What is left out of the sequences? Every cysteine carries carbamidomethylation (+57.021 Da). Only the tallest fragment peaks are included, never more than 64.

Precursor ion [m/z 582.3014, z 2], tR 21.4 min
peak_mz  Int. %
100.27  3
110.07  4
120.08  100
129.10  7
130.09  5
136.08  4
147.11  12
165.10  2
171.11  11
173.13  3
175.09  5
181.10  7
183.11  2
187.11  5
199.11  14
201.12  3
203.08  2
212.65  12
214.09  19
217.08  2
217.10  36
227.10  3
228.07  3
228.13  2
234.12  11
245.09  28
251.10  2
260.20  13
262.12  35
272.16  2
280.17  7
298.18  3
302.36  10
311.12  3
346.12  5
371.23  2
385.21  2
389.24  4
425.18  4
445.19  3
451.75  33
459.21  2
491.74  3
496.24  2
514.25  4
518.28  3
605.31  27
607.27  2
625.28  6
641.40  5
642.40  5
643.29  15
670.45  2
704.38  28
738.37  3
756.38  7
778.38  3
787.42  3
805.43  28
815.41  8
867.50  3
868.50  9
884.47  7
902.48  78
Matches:
* FNPTVSEEIK: 0.50
* FNPTVSEELK: 0.50
Precursor neutral mass: 1162.588 Da
Interpreted peaks for the leading candidate:
ion	m/z
Imm-F	120.08
y1-H2O	129.10
y1-NH3	130.09
y1	147.11
PT-CO internal	171.11
TV-CO internal	173.13
PT-H2O internal	181.10
TV-H2O internal	183.11
VS internal	187.11
PT internal	199.11
TV internal	201.12
SE internal	217.08
a2	234.12
b2-NH3	245.09
y2	260.20
b2	262.12
PTV-H2O internal	280.17
PTV internal	298.18
SEE internal	346.12
y3-H2O	371.23
PTVS internal	385.21
y3	389.24
VSEE internal	445.19
y8++	451.75
SEEI internal	459.21
PTVSE internal	514.25
y4	518.28
y5	605.31
PTVSEE internal	643.29
y6	704.38
y7-H2O	787.42
y7	805.43
y8-H2O	884.47
y8	902.48

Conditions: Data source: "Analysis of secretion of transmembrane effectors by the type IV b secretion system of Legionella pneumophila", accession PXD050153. The origin of the sample is Legionella pneumophila. Digestion: trypsin. Precursors were fragmented using HCD; instrument: Q Exactive.